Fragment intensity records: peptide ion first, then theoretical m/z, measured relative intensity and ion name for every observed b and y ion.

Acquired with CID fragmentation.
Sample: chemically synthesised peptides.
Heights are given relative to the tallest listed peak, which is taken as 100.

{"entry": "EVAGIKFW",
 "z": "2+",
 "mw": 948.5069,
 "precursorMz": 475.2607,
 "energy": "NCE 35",
 "MZ": [205.097, 229.118, 300.155, 352.166, 357.177, 361.205, 373.216, 480.261, 593.345, 650.366, 721.403, 745.424],
 "I": [40, 17, 8, 56, 4, 33, 4, 100, 13, 23, 60, 31],
 "label": ["y1", "b2", "b3", "y2", "b4", "y6++", "b7++", "y3", "y4", "y5", "y6", "b7"]}

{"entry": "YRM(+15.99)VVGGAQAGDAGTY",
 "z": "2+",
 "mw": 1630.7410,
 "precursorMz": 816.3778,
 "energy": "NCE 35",
 "MZ": [283.129, 320.172, 340.150, 411.187, 425.716, 467.207, 489.745, 525.263, 526.214, 566.276, 583.236, 611.288, 646.806, 654.273, 665.344, 675.317, 722.365, 725.841, 734.846, 779.387, 782.332, 850.424, 853.369, 910.390, 967.412, 978.483, 1049.520, 1066.480, 1106.541, 1165.548, 1221.568, 1292.605, 1312.584, 1349.627],
 "I": [5, 3, 4, 4, 1, 3, 1, 2, 3, 25, 19, 7, 17, 26, 100, 16, 18, 80, 4, 11, 21, 33, 5, 9, 72, 52, 55, 21, 14, 2, 43, 25, 5, 10],
 "label": ["y2", "b2", "y3", "y4", "b8++", "b3", "b9++", "b10++", "y5", "b4", "y6", "b12++", "b13++", "y7", "b5", "b14++", "b6", "b15++", "y15++", "b7", "y8", "b8", "y9", "y10", "y11", "b9", "b10", "y12", "b11", "y13", "b12", "b13", "y14", "b14"]}

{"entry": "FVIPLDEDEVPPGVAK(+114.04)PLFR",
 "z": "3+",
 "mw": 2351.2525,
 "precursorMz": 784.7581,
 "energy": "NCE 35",
 "MZ": [247.144, 360.228, 532.324, 570.365, 598.351, 845.499, 891.955, 910.975, 948.497, 997.023, 1053.565, 1098.642, 1157.573, 1195.695],
 "I": [4, 3, 4, 1, 22, 2, 1, 2, 1, 100, 12, 1, 5, 5],
 "label": ["b2", "b3", "y4", "b5", "y10++", "y6", "y15++", "b16++", "y16++", "y17++", "y18++", "y9", "b10", "y10"]}

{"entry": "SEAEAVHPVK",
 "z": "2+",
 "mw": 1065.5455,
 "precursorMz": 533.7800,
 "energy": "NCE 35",
 "MZ": [217.082, 246.181, 288.119, 290.184, 325.703, 343.234, 362.667, 390.224, 411.193, 417.162, 425.743, 480.293, 488.199, 490.264, 579.361, 587.267, 650.398, 724.326, 779.441, 821.379, 850.478, 920.447],
 "I": [48, 5, 18, 2, 6, 79, 2, 4, 3, 17, 100, 58, 21, 7, 43, 20, 59, 59, 53, 3, 96, 25],
 "label": ["b2", "y2", "b3", "y5++", "y6++", "y3", "b7++", "y7++", "b8++", "b4", "y8++", "y4", "b5", "y9++", "y5", "b6", "y6", "b7", "y7", "b8", "y8", "b9"]}

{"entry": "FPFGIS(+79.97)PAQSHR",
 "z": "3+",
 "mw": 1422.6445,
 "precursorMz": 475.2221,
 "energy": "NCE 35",
 "MZ": [175.119, 200.109, 245.128, 264.138, 299.656, 312.178, 348.183, 392.197, 399.210, 431.682, 449.218, 488.224, 516.735, 527.268, 562.302, 590.269, 598.306, 625.274, 638.795, 695.358, 729.301, 826.354, 897.391],
 "I": [4, 3, 21, 4, 4, 5, 53, 10, 25, 14, 8, 3, 14, 27, 7, 100, 8, 5, 37, 4, 5, 1, 3],
 "label": ["y1", "y3++", "b2", "y4++", "y5++", "y2", "y6++", "b3", "y3", "y7++", "b4", "y8++", "y9++", "y4", "b5", "y10++", "y5", "b11++", "y11++", "y6", "b6", "b7", "b8"]}

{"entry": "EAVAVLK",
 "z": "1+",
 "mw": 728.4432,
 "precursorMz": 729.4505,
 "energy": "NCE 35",
 "MZ": [260.197, 300.155, 359.265, 371.193, 430.302, 470.261, 529.371, 583.345, 600.408],
 "I": [22, 34, 32, 95, 38, 100, 25, 58, 24],
 "label": ["y2", "b3", "y3", "b4", "y4", "b5", "y5", "b6", "y6"]}

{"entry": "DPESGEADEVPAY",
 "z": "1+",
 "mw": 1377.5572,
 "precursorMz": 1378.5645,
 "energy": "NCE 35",
 "MZ": [686.263, 801.290, 930.332, 1029.401, 1197.491],
 "I": [6, 3, 10, 100, 6],
 "label": ["b7", "b8", "b9", "b10", "b12"]}

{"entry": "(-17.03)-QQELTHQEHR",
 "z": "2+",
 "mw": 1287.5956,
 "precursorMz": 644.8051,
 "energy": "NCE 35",
 "MZ": [240.098, 312.178, 353.673, 369.140, 404.196, 441.220, 460.738, 482.225, 525.260, 557.749, 569.279, 583.272, 589.289, 706.338, 720.331, 807.386, 848.390, 920.470, 977.432, 1114.491],
 "I": [10, 22, 6, 18, 9, 11, 43, 100, 3, 1, 26, 10, 17, 36, 11, 87, 10, 4, 26, 17],
 "label": ["b2", "y2", "y5++", "b3", "y6++", "y3", "y7++", "b4", "y8++", "b9++", "y4", "b5", "y9++", "y5", "b6", "y6", "b7", "y7", "b8", "b9"]}

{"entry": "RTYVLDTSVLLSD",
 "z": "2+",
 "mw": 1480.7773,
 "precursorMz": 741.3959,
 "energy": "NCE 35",
 "MZ": [221.077, 258.156, 334.161, 447.245, 468.743, 518.277, 520.288, 546.313, 574.819, 631.361, 633.372, 674.877, 734.393, 748.399, 849.446, 936.479, 962.504, 1035.547, 1148.631, 1224.636, 1261.715],
 "I": [8, 1, 17, 17, 2, 12, 3, 5, 71, 93, 13, 100, 11, 2, 19, 15, 5, 58, 87, 2, 39],
 "label": ["y2", "b2", "y3", "y4", "b8++", "b9++", "b4", "y5", "b10++", "b11++", "b5", "b12++", "y7", "b6", "b7", "b8", "y9", "b9", "b10", "y11", "b11"]}

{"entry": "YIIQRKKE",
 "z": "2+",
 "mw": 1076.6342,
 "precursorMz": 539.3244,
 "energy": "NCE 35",
 "MZ": [276.155, 277.155, 337.703, 344.709, 390.239, 401.251, 457.793, 465.798, 518.297, 560.352, 674.398, 688.410, 801.494, 802.493],
 "I": [5, 15, 4, 4, 3, 23, 5, 100, 3, 10, 1, 11, 34, 32],
 "label": ["y2", "b2", "b5++", "y5++", "b3", "y6++", "y7++", "b7++", "b4", "y4", "b5", "y5", "y6", "b6"]}

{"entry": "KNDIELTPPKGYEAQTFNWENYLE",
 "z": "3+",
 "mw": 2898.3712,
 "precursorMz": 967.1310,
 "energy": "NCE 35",
 "MZ": [407.719, 424.208, 471.256, 538.251, 600.299, 667.293, 678.862, 713.383, 743.383, 778.901, 814.430, 842.931, 853.373, 893.455, 911.483, 946.429, 1024.010, 1043.481, 1094.005, 1114.484, 1117.050, 1150.547, 1181.571, 1193.652, 1215.068, 1215.532, 1238.593, 1320.124, 1343.590, 1376.666, 1414.627],
 "I": [1, 2, 1, 3, 2, 3, 6, 9, 14, 3, 62, 31, 7, 17, 3, 3, 24, 79, 12, 5, 26, 3, 32, 1, 2, 11, 38, 100, 3, 22, 3],
 "label": ["b7++", "y3", "b4", "y4", "b5", "y5", "b12++", "b6", "b13++", "b14++", "b7", "b15++", "y6", "b16++", "b8", "y15++", "b18++", "y17++", "y18++", "y8", "b19++", "y19++", "b20++", "b11", "y20++", "y9", "b21++", "b22++", "y10", "b23++", "y11"]}

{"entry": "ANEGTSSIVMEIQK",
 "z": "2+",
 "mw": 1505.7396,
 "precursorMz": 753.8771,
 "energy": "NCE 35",
 "MZ": [275.171, 315.130, 372.151, 388.255, 473.199, 474.265, 517.298, 560.231, 568.305, 596.816, 647.263, 648.339, 661.337, 718.359, 747.407, 760.347, 859.416, 860.491, 947.523, 990.456, 1034.555, 1119.499, 1135.603, 1192.624, 1232.583, 1321.667, 1360.641],
 "I": [11, 7, 3, 19, 9, 3, 43, 7, 1, 3, 5, 85, 32, 12, 100, 4, 18, 51, 55, 16, 62, 15, 18, 41, 18, 7, 18],
 "label": ["y2", "b3", "b4", "y3", "b5", "y8++", "y4", "b6", "y10++", "y11++", "b7", "y5", "y12++", "y13++", "y6", "b8", "b9", "y7", "y8", "b10", "y9", "b11", "y10", "y11", "b12", "y12", "b13"]}

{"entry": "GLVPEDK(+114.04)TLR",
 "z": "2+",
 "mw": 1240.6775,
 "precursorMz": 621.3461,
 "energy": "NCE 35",
 "MZ": [270.181, 477.748, 486.759, 536.293, 592.835, 611.304, 631.389, 746.416, 972.511],
 "I": [3, 1, 100, 11, 2, 2, 2, 2, 24],
 "label": ["b3", "b8++", "y7++", "y8++", "y9++", "b6", "y4", "y5", "y7"]}